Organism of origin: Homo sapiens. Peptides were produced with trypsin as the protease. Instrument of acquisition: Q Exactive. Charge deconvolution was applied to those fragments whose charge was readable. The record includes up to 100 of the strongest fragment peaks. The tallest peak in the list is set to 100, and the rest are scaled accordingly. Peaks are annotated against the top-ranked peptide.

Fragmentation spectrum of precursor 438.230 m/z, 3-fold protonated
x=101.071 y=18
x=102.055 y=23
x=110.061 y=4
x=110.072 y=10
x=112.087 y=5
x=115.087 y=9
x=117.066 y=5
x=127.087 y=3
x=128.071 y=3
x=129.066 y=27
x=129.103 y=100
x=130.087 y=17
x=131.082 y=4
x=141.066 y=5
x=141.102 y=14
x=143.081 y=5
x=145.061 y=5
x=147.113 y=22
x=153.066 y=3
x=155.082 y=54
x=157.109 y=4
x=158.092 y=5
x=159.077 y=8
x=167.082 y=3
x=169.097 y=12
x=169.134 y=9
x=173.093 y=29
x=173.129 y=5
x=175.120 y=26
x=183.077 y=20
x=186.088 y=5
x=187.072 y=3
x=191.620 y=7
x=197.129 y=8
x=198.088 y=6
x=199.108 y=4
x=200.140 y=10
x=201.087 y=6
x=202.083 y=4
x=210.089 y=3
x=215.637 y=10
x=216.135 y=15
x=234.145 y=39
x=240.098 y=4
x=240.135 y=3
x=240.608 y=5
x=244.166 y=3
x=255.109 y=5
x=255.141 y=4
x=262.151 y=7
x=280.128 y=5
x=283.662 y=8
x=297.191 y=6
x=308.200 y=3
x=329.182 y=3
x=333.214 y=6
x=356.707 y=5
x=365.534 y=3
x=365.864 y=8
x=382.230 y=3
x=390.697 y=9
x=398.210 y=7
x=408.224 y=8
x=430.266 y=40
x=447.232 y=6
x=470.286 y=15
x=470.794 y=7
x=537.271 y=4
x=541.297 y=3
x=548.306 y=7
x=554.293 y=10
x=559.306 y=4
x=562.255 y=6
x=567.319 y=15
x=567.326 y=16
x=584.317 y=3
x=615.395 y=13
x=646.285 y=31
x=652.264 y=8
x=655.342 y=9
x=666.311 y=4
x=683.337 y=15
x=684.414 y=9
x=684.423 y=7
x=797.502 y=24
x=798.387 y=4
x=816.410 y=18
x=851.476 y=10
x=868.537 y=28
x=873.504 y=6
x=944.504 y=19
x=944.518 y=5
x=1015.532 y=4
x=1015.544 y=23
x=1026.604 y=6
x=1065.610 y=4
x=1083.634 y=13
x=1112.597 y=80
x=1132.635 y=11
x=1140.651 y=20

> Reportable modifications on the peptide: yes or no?
No, there is none to report.

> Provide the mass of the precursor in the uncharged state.
M = (m/z − 1.00728) × 3 = 1311.668 Da.

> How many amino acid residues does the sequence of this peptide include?
12 amino acid residues.

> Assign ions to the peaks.
147.11 y1 | 234.15 y2 | 333.21 y3 | 430.27 y4 | 215.64 y4^2 | 559.31 y5 | 816.41 y7 | 944.50 y8 | 1015.54 y9 | 1112.60 y10 | 201.09 b2 | 129.10 y1-H2O | 130.09 y1-NH3 | 216.14 y2-H2O | 541.30 y5-H2O | 183.08 b2-H2O | 280.13 b3-H2O | 240.14 b5-H2O^2 | 102.06 a1 | 173.09 a2 | 297.19 int PAK | 329.18 int AKE | 554.29 int PAKEQ | 683.34 int PAKEQE | 101.07 immonium Q

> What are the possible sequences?
EAPAKEQEPVSK 0.99

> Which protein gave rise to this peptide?
Zinc finger protein 280D (ZNF280D, Q6N043), residues 742 to 753.

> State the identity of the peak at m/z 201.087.
m/z 201.087 is due to b2, that is, the first 2 residues (EA), charge 1+.